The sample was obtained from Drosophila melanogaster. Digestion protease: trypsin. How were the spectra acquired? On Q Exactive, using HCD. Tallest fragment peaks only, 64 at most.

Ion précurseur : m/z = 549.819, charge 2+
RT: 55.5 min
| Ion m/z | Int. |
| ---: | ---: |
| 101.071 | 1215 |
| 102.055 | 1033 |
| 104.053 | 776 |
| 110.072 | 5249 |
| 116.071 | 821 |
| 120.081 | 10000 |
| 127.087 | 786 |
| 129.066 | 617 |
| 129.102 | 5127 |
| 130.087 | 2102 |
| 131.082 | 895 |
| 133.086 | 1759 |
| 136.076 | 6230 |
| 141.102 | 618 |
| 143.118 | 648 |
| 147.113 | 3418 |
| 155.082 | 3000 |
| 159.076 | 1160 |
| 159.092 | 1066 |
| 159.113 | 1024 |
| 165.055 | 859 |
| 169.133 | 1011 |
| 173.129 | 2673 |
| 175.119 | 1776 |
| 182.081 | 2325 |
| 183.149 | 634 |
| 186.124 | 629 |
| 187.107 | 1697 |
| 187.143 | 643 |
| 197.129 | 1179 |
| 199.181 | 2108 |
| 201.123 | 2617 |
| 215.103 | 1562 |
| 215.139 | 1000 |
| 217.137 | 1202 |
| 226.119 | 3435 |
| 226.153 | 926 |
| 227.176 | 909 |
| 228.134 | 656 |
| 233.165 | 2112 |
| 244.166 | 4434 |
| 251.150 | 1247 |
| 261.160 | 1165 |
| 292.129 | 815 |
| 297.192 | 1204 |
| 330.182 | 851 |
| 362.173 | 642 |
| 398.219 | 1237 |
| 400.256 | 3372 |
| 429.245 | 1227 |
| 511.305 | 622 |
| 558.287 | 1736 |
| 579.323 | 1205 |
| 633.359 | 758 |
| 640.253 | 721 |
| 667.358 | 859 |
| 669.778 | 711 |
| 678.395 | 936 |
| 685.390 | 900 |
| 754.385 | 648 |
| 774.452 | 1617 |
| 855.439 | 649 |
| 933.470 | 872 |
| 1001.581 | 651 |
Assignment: PGAVGGFLPGVK
Confidence: almost certain, 99%
Modified residues: none
Chemical formula: C52H83N13O13
Bond coverage: 6 of 11
Protein's organism: Drosophila melanogaster
Peak identities: [(120.081, "imm F"), (129.102, "y1-H2O"), (226.119, "b3"), (147.113, "y1"), (400.256, "y4"), (155.082, "b2"), (130.087, "y1-NH3"), (774.452, "y8"), (127.087, "a2"), (228.134, "int GAV"), (1001.581, "y11")]